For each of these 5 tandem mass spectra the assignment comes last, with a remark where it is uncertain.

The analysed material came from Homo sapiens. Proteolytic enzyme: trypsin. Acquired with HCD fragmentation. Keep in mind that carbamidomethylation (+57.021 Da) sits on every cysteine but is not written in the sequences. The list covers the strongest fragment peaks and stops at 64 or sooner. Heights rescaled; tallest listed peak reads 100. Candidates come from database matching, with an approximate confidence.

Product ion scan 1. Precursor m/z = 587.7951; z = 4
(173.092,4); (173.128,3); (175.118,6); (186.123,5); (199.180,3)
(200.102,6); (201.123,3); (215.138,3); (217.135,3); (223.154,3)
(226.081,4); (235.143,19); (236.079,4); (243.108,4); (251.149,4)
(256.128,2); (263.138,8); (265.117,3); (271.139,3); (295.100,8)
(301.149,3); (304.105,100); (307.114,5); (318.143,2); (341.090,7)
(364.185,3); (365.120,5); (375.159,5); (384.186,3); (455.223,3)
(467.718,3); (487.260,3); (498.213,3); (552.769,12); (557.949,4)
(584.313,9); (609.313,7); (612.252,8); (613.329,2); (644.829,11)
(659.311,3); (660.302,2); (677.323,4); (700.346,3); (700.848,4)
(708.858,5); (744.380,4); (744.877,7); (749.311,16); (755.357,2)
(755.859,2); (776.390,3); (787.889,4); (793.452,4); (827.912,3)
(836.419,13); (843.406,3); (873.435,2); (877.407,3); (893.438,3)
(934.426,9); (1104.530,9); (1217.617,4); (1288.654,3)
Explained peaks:
* 175.118 = y1
* 498.213 = y3
* 612.252 = y4
* 749.311 = y5
* 375.159 = y5^2
* 877.407 = y6
* 934.426 = y7
* 467.718 = y7^2
* 1104.530 = y9
* 552.769 = y9^2
* 1217.617 = y10
* 609.313 = y10^2
* 1288.654 = y11
* 644.829 = y11^2
* 708.858 = y12^2
* 744.380 = y13^2
* 787.889 = y14^2
* 836.419 = y15^2
* 557.949 = y15^3
* 893.438 = y16^2
* 263.138 = b2
* 364.185 = b3
* 677.323 = b6
* 700.346 = y12-NH3^2
* 827.912 = y15-NH3^2
* 659.311 = b6-H2O
* 660.302 = b6-NH3
* 235.143 = a2
* 173.092 = TA internal
* 186.123 = GK internal
* 200.102 = AQ internal
* 243.108 = QN internal
* 256.128 = PSA internal
* 265.117 = YT internal
* 271.139 = AQA internal
* 301.149 = TAQ internal
* 384.186 = PSAQ internal
* 455.223 = PSAQA internal
* 700.848 = y12-NH3^2 13C
* 744.877 = y13^2 13C
Call: VYTAQNPSAQALGLGKHNYCR, 0.99

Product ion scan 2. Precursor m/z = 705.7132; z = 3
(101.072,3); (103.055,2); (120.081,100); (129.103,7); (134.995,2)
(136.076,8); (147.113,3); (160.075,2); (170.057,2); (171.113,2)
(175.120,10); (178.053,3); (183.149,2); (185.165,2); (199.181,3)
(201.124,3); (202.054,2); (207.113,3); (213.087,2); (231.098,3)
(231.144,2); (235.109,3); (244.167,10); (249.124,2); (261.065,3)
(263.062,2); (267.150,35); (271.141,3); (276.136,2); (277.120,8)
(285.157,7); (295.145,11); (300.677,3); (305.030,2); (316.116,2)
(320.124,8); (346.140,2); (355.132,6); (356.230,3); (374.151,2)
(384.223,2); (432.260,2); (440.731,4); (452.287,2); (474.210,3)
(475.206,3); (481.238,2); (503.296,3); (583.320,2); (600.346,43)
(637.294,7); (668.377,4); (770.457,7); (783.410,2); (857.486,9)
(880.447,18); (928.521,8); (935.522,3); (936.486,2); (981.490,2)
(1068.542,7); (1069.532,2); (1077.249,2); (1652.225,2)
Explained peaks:
* 175.120 = y1
* 432.260 = y4
* 503.296 = y5
* 600.346 = y6
* 300.677 = y6^2
* 770.457 = y8
* 857.486 = y9
* 928.521 = y10
* 171.113 = b2
* 285.157 = b3
* 384.223 = b4
* 583.320 = y6-NH3
* 267.150 = b3-H2O
* 356.230 = a4
* 249.124 = EF-CO internal
* 271.141 = GNV internal
* 276.136 = FQ internal
* 277.120 = EF internal
* 316.116 = ADE internal
* 101.072 = immonium Q
* 120.081 = immonium F
Call: LGNVLVADEFQASGIPASGIR picked at isotope +1, 0.90

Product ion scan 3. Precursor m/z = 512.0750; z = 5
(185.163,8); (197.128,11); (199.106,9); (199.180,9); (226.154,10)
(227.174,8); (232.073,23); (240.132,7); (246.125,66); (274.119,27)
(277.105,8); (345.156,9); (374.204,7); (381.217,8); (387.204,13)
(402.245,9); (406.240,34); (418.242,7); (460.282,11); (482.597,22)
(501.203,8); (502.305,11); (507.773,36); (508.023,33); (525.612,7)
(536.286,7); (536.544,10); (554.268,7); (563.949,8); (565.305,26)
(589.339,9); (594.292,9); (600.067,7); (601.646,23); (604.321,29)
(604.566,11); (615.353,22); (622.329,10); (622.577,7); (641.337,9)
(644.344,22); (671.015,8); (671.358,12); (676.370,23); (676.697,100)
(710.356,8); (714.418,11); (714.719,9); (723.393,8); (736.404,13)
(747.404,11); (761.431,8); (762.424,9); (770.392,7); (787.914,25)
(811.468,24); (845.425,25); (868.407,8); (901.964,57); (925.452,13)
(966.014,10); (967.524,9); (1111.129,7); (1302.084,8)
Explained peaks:
* 502.305 = y4
* 589.339 = y5
* 676.370 = y6
* 747.404 = y7
* 374.204 = y7^2
* 723.393 = y13^2
* 482.597 = y13^3
* 787.914 = y14^2
* 525.612 = y14^3
* 845.425 = y15^2
* 563.949 = y15^3
* 901.964 = y16^2
* 601.646 = y16^3
* 966.014 = y17^2
* 644.344 = y17^3
* 676.697 = y18^3
* 736.404 = b7-H2O
* 604.321 = b11-NH3^2
* 345.156 = ACL internal
* 387.204 = CLL internal
Call: AACLLPKLDELRDEGKASSAKQR, 0.90

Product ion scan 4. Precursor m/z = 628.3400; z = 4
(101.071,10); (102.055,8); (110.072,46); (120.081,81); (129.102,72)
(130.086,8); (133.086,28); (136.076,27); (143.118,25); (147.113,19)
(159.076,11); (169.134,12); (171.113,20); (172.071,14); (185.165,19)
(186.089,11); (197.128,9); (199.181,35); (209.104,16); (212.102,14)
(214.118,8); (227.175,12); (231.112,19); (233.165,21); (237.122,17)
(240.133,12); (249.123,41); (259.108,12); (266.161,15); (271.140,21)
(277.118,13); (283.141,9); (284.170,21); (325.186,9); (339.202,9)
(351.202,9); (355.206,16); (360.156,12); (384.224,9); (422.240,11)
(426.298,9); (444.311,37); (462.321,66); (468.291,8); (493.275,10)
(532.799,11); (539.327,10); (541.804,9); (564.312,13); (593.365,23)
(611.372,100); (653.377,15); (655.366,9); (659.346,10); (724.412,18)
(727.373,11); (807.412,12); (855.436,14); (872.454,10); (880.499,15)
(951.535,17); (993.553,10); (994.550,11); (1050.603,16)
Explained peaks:
* 147.113 = y1
* 284.170 = y2
* 355.206 = y3
* 468.291 = y4
* 539.327 = y5
* 653.377 = y6
* 724.412 = y7
* 880.499 = y9
* 951.535 = y10
* 1050.603 = y11
* 277.118 = b2
* 129.102 = y1-H2O
* 130.086 = y1-NH3
* 266.161 = y2-H2O
* 259.108 = b2-H2O
* 360.156 = b3-H2O
* 807.412 = b15-NH3^2
* 102.055 = a1
* 249.123 = a2
* 101.071 = immonium Q
* 110.072 = immonium H
* 120.081 = immonium F
* 136.076 = immonium Y
Call: EFTPPVQ(+0.98)AAYQKVVAGVANALAHK, 0.45; alternatively EFTPPVQAAYQ(+0.98)KVVAGVANALAHK, 0.40
Too few site-determining ions to place the modification firmly.

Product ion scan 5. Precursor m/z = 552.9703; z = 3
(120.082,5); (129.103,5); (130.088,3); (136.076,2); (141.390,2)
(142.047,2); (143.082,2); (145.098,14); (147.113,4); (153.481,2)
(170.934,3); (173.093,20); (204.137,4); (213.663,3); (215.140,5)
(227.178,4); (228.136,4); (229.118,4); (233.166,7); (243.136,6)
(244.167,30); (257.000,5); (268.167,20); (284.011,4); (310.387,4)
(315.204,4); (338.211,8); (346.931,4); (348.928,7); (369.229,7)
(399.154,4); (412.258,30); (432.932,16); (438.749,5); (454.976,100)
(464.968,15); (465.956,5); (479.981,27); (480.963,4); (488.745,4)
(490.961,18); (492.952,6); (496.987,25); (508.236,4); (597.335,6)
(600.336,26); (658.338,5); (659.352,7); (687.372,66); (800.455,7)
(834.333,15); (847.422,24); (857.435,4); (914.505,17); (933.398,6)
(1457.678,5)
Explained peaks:
* 147.113 = y1
* 244.167 = y2
* 315.204 = y3
* 412.258 = y4
* 600.336 = y6
* 687.372 = y7
* 800.455 = y8
* 914.505 = y9
* 173.093 = b2
* 857.435 = b8
* 129.103 = y1-H2O
* 130.088 = y1-NH3
* 268.167 = b3-H2O
* 145.098 = a2
Call: ATILNTENLSSTPAPK, 0.99